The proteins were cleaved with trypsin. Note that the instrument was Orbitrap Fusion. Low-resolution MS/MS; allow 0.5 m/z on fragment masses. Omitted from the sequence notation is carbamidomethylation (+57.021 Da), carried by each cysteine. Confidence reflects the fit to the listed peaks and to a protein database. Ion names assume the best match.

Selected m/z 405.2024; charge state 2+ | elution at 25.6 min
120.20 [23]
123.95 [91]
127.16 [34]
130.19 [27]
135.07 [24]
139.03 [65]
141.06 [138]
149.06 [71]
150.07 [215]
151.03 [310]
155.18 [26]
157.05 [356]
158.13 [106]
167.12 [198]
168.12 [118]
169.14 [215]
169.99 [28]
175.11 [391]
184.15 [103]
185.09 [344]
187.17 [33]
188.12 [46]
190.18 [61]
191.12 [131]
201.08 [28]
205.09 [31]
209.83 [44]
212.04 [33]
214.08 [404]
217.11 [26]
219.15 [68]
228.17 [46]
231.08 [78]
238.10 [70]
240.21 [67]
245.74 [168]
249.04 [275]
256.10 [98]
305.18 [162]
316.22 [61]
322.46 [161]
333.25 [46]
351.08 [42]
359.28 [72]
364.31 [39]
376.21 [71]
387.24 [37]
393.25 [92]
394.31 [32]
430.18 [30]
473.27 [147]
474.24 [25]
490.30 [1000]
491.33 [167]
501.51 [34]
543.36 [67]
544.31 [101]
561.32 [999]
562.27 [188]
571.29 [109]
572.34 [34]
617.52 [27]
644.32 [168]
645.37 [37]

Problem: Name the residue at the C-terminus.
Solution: Arginine (R)

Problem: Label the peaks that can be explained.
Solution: 175.11 = y1 | 393.25 = y3 | 490.30 = y4 | 245.74 = y4 2+ | 561.32 = y5 | 249.04 = b2 | 157.05 = y1-H2O | 305.18 = y2-NH3 | 376.21 = y3-NH3 | 473.27 = y4-NH3 | 543.36 = y5-H2O | 544.31 = y5-NH3 | 231.08 = b2-H2O | 120.20 = imm F | 394.31 = y3 13C | 474.24 = y4-NH3 13C | 491.33 = y4 13C | 562.27 = y5 13C

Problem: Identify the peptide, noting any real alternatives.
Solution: TM[+15.9949]APAFR
Probability: 99%

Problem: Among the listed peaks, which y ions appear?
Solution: y1, y3, y4 and y5.

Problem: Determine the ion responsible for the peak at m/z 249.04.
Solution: m/z 249.04 = b2; the first 2 residues (TM), charge 1+.

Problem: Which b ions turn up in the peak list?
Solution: b2.

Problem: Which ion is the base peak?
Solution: The peak at m/z 490.30 is the ion y4, which here means the last 4 residues (PAFR), charge 1+.